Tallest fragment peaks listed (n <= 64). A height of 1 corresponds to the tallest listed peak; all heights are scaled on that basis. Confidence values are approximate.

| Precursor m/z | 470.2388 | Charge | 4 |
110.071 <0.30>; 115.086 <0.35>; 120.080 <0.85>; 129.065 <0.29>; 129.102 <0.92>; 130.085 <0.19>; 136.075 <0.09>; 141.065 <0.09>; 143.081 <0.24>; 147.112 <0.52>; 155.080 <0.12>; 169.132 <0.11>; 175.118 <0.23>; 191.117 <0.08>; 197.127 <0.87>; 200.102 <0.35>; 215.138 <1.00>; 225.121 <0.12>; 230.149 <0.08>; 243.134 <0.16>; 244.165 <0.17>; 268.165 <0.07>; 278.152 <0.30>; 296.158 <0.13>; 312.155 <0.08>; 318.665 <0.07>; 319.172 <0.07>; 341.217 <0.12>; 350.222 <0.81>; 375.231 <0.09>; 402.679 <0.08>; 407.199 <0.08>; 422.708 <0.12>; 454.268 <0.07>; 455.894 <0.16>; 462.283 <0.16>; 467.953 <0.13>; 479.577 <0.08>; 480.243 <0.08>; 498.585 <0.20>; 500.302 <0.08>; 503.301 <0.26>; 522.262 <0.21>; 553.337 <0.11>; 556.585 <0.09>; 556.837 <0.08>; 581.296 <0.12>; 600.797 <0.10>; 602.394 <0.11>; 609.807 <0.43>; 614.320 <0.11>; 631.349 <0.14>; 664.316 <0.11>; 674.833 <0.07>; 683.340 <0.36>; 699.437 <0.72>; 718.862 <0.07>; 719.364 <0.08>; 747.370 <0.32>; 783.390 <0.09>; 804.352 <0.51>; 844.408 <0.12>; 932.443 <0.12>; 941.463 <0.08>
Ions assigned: a2 = 215.14; y1-H2O = 129.10; Imm-F = 120.08; y1 = 147.11; y7 = 804.35; y11++ = 609.81; y12++ = 683.34; AA-CO internal = 115.09; AAG internal = 200.10; y14++ = 747.37; y2 = 278.15; AG internal = 129.07; AA internal = 143.08; y15+++ = 522.26; y14+++ = 498.59; y1-NH3 = 130.09; y12+++ = 455.89; b2 = 243.13; b3-H2O = 296.16; y8 = 932.44; b2-H2O = 225.12; y10++ = 581.30; y11-H2O++ = 600.80; y3 = 407.20; TK internal = 230.15; y13+++ = 479.58; y7++ = 402.68; y13++ isotope = 719.36; y13++ = 718.86; y12-NH3++ = 674.83
Interpretation: ELAAGAFGTKKPNADEMK
P(correct): 99%
Formula: C81H132N22O27S
Theoretical neutral mass: 1876.9353 Da
Error: -4.9 ppm
Cleavages seen: 12 of 17
Organism: Homo sapiens
Observed mass: 1876.926 Da
Residues whose order the peaks leave open: E1-L2, T9-K10, P12-D15

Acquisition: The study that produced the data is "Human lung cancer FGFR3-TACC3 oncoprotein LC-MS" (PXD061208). Origin (species): Homo sapiens. Sample details: strain: A549; material: cell lysate immunoprecipitate; extract: anti-FLAG immunoprecipitation. The peptides come from proteins digested with trypsin. Recorded with HCD fragmentation (instrument: Orbitrap Exploris 480).